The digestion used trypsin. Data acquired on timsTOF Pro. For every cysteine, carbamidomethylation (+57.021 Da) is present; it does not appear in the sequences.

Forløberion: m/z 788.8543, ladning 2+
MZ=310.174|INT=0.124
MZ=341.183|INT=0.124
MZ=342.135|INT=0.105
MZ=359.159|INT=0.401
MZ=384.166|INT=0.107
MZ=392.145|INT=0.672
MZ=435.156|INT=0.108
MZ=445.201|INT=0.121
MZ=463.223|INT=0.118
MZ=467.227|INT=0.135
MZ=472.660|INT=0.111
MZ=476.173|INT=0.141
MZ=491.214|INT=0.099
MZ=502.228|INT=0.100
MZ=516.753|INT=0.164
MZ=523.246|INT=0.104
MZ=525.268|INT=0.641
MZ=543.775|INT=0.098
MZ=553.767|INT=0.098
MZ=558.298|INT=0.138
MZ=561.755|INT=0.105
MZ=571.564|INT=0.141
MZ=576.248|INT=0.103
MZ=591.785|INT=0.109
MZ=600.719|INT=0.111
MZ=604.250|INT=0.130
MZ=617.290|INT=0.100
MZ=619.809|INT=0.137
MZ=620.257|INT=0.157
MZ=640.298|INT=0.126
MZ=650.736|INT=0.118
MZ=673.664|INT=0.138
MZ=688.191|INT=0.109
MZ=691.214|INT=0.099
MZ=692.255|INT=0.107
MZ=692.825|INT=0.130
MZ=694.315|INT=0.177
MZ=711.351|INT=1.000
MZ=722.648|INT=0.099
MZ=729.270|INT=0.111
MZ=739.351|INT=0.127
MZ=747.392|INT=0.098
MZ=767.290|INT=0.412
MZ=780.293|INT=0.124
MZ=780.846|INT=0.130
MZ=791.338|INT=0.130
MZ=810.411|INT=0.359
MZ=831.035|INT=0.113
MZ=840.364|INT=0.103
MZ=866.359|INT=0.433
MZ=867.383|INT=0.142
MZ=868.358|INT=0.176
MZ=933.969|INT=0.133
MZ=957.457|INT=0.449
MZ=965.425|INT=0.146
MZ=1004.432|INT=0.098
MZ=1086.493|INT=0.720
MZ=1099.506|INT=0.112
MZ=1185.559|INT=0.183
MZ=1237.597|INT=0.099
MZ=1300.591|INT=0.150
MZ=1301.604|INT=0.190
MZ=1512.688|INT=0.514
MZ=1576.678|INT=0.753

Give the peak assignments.
y2 at 310.174, y4 at 525.268, y5 at 711.351, y6 at 810.411, y7 at 957.457, y8 at 1086.493, y9 at 1185.559, y10 at 1300.591, b3 at 392.145, b4 at 491.214, b5 at 620.257, b6 at 767.290, b7 at 866.359, y5-NH3 at 694.315, y10 M+1 at 1301.604

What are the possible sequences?
FEDVEM[+15.9949]VWSQYK
Estimated probability: 99%
Not ruled out: none in contention